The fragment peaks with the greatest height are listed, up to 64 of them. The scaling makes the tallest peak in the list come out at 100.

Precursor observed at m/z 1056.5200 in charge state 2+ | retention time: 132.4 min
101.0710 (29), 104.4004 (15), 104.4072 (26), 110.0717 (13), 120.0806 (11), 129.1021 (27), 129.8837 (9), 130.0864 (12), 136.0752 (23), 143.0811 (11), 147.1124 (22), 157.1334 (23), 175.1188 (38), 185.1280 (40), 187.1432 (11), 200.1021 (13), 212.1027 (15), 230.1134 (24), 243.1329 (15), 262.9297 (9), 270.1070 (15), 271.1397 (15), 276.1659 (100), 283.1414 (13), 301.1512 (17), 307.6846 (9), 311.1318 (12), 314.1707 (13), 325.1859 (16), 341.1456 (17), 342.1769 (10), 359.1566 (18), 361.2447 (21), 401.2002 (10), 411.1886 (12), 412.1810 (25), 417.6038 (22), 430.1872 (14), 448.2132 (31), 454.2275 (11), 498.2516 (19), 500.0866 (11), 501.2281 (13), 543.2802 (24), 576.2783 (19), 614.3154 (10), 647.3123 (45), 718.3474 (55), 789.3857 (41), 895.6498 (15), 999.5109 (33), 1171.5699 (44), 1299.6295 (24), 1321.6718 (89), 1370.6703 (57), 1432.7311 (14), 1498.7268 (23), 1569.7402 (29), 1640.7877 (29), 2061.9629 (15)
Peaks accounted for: y(1) +R at 175.1188 | y(2) +T at 276.1659 | y(4) +GD at 448.2132 | y(5) +Q at 576.2783 | y(6) +A at 647.3123 | y(7) +A at 718.3474 | y(8) +A at 789.3857 | y(10) +PL at 999.5109 | y(12) +DG at 1171.5699 | y(13) +Q at 1299.6295 | y(14) +A at 1370.6703 | y(15) +Q at 1498.7268 | y(16) +A at 1569.7402 | y(17) +A at 1640.7877 | b(2) +AL at 185.1280 | b(3) +E at 314.1707 | b(4) +S at 401.2002 | b(6) +AA at 543.2802 | b(7) +A at 614.3154 | b(5)-H2O at 454.2275 | a(2) at 157.1334 | int. AA at 143.0811 | int. AQ at 200.1021 | int. SAA-H2O at 212.1027 | int. SAA at 230.1134 | int. LE at 243.1329 | int. DGP at 270.1070 | int. AAQ at 271.1397 | int. SAAA at 301.1512 | int. AAAQ at 342.1769 | int. ESAA at 359.1566 | imm(Q) at 101.0710
Leading candidate: ALESAAAQAQDGPLAAAQGDTR, confident
Monoisotopic mass: 2111.0243 Da | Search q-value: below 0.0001

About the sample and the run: Material from Bordetella bronchiseptica was analysed. Sample details: material: cells; medium: Stainer-Scholte medium. Proteolysis was carried out with trypsin. MS used: Q Exactive.